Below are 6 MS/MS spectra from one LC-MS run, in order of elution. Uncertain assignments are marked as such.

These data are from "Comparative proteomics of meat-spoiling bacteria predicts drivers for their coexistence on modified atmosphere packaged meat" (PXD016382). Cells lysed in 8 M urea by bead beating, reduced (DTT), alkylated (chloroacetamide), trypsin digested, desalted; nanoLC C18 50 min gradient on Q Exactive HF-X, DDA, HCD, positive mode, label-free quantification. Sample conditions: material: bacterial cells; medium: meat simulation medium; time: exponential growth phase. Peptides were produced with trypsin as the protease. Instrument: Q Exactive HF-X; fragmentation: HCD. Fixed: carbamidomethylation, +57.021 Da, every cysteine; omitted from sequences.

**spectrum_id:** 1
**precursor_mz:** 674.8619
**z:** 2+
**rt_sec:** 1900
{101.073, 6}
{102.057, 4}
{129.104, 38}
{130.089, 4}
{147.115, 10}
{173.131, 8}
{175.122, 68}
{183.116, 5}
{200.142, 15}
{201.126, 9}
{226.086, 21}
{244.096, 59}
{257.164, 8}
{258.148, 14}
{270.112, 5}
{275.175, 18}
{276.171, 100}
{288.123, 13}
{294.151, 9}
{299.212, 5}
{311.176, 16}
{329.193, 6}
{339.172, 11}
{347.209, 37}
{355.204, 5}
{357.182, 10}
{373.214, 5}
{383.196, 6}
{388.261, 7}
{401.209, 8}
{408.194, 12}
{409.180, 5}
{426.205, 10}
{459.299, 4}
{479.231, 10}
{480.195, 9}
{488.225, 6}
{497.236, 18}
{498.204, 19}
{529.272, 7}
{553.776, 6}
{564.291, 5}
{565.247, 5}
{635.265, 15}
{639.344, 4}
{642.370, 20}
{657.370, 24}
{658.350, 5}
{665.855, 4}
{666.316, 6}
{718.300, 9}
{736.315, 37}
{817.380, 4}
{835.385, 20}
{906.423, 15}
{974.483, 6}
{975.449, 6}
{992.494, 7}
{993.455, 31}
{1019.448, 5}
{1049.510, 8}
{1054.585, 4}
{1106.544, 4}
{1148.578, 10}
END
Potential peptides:
1. AKVDEQLSAMQK at M+1 (confidence 0.85)
Ion assignments: y1 (147.115), y2 (275.175), y5 (564.291), y9 (1049.510), y10 (1148.578), b2 (200.142), b3 (299.212), y1-H2O (129.104), y1-NH3 (130.089), y2-H2O (257.164), y2-NH3 (258.148), b2-NH3 (183.116), Q immonium (101.073), E immonium (102.057)

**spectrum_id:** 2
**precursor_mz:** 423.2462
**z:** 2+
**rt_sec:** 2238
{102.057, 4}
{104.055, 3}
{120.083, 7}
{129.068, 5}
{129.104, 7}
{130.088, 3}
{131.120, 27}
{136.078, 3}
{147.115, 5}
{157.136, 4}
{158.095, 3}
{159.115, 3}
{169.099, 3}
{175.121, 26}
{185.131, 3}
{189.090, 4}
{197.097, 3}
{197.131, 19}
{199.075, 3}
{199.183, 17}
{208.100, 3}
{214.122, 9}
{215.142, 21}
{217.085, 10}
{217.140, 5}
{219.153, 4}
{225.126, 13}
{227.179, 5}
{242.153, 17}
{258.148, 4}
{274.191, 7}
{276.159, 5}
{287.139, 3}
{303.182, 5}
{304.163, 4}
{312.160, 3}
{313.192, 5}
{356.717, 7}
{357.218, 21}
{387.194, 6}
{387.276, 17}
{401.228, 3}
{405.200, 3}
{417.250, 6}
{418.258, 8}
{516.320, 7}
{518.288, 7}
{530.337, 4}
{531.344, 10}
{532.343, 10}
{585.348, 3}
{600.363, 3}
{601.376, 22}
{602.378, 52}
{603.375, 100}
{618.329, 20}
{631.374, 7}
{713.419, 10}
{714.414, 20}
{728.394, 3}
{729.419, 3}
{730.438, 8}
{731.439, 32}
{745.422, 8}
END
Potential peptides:
1. VNILEEK at M+1 (confidence 0.90)
Ion assignments: y1 (147.115), y2 (276.159), y3 (405.200), y4 (518.288), y5 (631.374), y6 (745.422), b2 (214.122), y1-H2O (129.104), y1-NH3 (130.088), y2-H2O (258.148), y3-H2O (387.194), y6-NH3 (728.394), b2-NH3 (197.097), E immonium (102.057)

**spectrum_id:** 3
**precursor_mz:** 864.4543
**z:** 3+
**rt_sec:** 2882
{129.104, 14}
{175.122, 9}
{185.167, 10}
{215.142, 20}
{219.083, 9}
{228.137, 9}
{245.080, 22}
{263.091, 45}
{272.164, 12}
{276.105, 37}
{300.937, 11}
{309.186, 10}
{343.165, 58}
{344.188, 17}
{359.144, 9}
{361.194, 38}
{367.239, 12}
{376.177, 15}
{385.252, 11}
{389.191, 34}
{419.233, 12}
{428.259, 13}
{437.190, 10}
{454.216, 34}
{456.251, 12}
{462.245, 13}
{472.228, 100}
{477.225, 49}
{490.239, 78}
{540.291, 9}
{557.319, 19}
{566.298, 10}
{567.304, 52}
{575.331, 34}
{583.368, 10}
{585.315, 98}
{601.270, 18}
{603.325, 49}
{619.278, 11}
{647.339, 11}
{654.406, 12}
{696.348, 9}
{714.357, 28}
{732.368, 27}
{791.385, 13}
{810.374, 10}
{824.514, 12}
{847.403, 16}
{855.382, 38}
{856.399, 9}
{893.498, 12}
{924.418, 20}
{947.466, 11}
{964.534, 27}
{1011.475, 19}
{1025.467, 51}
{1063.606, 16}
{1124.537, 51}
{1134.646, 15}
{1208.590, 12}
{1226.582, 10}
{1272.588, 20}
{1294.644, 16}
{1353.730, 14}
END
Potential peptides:
1. KNGVLAAGLTGQDAGIVTNDEFSNAK at M+1 (confidence 0.90)
Ion assignments: y4 (419.233), y5 (566.298), y7 (810.374), y8 (924.418), y9 (1025.467), y10 (1124.537), y12 (1294.644), b6 (583.368), b7 (654.406), b9 (824.514), b15 (1353.730), y1-H2O (129.104), y5 isotope (567.304)

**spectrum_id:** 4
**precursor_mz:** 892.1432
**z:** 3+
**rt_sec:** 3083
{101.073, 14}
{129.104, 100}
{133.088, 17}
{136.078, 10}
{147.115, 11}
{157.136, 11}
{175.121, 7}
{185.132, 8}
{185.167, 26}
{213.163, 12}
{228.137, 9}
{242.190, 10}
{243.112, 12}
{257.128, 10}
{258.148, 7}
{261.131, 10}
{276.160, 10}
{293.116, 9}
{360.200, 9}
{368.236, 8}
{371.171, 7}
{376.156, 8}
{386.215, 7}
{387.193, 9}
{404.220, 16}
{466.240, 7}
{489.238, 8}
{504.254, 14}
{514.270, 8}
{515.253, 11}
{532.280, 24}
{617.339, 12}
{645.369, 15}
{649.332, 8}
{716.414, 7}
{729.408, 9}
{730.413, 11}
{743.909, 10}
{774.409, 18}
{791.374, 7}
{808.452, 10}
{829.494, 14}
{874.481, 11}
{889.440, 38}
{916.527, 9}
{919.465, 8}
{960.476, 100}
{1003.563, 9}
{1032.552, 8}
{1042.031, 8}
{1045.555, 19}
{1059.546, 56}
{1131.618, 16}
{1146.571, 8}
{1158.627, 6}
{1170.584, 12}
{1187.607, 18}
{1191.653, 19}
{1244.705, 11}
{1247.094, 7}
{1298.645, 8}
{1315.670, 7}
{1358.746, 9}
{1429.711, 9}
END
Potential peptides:
1. VIKPDYLSSQLNQQVADEIQQEK at M+1 (confidence 0.99)
Ion assignments: y1 (147.115), y2 (276.160), y3 (404.220), y4 (532.280), y5 (645.369), y6 (774.409), y7 (889.440), y8 (960.476), y9 (1059.546), y10 (1187.607), y11 (1315.670), y12 (1429.711), b2 (213.163), b6 (716.414), b7 (829.494), b8 (916.527), b9 (1003.563), b10 (1131.618), b11 (1244.705), b12 (1358.746), b13 2+ (743.909), y1-H2O (129.104), y2-H2O (258.148), y3-NH3 (387.193), y4-H2O (514.270), y4-NH3 (515.253), y10-NH3 (1170.584), y11-NH3 (1298.645), y11-H2O 2+ (649.332), a2 (185.167), int LN (228.137), int IK (242.190), int NQ (243.112), int QQ (257.128), int NQQ (371.171), int PDY (376.156), int PDYL (489.238), int KPDY (504.254), Q immonium (101.073), Y immonium (136.078)

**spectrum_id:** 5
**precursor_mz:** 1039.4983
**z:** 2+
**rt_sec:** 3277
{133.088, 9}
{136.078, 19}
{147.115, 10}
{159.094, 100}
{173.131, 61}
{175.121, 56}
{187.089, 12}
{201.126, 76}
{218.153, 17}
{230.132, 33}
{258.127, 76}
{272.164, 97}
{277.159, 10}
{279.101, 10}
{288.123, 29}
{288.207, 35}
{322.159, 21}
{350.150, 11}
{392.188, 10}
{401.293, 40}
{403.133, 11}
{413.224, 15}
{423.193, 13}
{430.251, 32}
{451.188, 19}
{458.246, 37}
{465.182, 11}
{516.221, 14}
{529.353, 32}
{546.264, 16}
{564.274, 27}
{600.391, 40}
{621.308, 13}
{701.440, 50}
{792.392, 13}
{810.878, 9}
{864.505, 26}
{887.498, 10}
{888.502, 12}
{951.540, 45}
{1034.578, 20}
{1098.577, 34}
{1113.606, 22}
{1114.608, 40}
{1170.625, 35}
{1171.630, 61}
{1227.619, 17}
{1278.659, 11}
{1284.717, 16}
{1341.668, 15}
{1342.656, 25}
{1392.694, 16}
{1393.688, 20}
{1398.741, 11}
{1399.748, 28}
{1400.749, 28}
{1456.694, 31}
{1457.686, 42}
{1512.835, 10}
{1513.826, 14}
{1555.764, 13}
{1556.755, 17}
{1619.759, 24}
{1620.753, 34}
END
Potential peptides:
1. TVAWYDN[+0.9840]EM[+15.9949]SYTAQLIR (confidence 0.80)
2. TVAWYDNEM[+15.9949]SYTAQLIR at M+1 (confidence 0.15)
Either deamidation, or the instrument picked a heavier isotope.
Ion assignments (best match): y1 (175.121), y2 (288.207), y3 (401.293), y4 (529.353), y5 (600.391), y6 (701.440), y7 (864.505), y8 (951.540), y9 (1098.577), y10 (1227.619), y11 (1342.656), y12 (1457.686), y13 (1620.753), y13 2+ (810.878), b2 (201.126), b3 (272.164), b4 (458.246), b5 (621.308), y9-CH4SO (1034.578), y12-CH4SO (1393.688), a2 (173.131), a4 (430.251), int AW-CO (230.132), int AW (258.127), int YD (279.101), int SYTA (423.193), int WYD (465.182), Y immonium (136.078), W immonium (159.094)

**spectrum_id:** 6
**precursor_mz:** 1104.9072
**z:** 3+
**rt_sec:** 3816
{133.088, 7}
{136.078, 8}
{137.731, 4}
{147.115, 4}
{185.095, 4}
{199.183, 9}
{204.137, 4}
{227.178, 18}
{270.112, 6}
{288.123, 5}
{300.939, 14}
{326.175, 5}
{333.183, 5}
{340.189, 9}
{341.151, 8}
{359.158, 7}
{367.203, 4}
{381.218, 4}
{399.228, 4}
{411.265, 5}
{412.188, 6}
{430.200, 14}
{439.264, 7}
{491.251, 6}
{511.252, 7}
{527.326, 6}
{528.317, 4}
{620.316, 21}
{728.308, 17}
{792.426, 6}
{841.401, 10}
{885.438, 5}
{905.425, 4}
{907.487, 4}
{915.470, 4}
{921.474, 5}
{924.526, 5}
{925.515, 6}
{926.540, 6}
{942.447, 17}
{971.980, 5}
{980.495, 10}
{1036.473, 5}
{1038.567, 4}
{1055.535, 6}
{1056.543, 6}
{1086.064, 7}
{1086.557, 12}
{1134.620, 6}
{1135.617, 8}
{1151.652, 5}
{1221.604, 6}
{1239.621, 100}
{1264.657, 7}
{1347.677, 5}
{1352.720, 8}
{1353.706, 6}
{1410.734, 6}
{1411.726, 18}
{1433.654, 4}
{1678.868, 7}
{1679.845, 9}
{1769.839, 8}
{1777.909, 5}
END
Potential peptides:
1. ILVNSPTAQGGIGDLYNNMIPSLTLGCGSYGK at M+2 (confidence 0.75)
2. ILVNSPTAQGGIGDLYN[+0.9840]NMIPSLTLGCGSYGK at M+1 (confidence 0.05)
Either deamidation, or the instrument picked a heavier isotope.
Ion assignments (best match): y1 (147.115), y2 (204.137), y3 (367.203), y5 (511.252), y7 (728.308), y8 (841.401), y9 (942.447), y10 (1055.535), y12 (1239.621), y12 2+ (620.316), y13 (1352.720), b2 (227.178), b5 (527.326), b9 (924.526), b11 (1038.567), b12 (1151.652), y12-H2O (1221.604), b12-NH3 (1134.620), a2 (199.183), int SP (185.095), int IGDL (399.228), int IPSL (411.265), Y immonium (136.078), y10 isotope (1056.543), b12-NH3 isotope (1135.617)